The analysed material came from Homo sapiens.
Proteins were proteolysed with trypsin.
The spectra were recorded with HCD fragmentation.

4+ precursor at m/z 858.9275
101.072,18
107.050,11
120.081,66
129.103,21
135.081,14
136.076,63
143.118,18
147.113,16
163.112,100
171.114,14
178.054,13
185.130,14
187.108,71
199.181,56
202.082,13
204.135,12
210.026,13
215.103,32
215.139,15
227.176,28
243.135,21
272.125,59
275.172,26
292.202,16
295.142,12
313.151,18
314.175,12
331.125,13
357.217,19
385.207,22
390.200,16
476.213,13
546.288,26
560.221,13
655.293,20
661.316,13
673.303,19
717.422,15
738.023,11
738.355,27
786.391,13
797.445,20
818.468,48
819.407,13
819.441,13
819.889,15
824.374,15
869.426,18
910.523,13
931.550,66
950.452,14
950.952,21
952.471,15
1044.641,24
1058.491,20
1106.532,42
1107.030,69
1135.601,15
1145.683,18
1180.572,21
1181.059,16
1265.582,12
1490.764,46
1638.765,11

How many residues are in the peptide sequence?
The peptide is 31 residues long.

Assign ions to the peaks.
- y1, 147.113
- y2, 204.135
- y3, 275.172
- y4, 390.200
- y6, 546.288
- y7, 661.316
- y8, 824.374
- y9, 952.471
- y15, 1638.765
- y15++, 819.889
- y16++, 869.426
- y17++, 950.952
- y19++, 1058.491
- y20++, 1107.030
- y20+++, 738.355
- y21++, 1180.572
- y30+++, 1106.532
- b2, 215.103
- b3, 272.125
- b4, 385.207
- b8, 797.445
- b9, 910.523
- y1-H2O, 129.103
- a2, 187.108
- a4, 357.217
- int GI-CO, 143.118
- int GI, 171.114
- int AL, 185.130
- int LE-CO, 215.139
- int LE, 243.135
- int PSQ-H2O, 295.142
- int PSQ, 313.151
- int PSQY, 476.213
- immonium Q, 101.072
- immonium F, 120.081
- immonium Y, 136.076

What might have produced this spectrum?
DVGIVALEIYFPSQYVDQ[Deamidated]AELEKYDGVDAGK
Confidence: fairly confident, 85%

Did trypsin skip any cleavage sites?
Count: 1. Location: after K23.

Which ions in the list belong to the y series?
y1, y2, y3, y4, y6, y7, y8, y9, y15, y16, y17, y19, y20, y21 and y30.

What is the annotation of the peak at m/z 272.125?
What appears at m/z 272.125 is b3, namely the first 3 residues (DVG), charge 1+.

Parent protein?
Hydroxymethylglutaryl-CoA synthase, cytoplasmic (HMGCS1, Q01581), residues 16 to 46.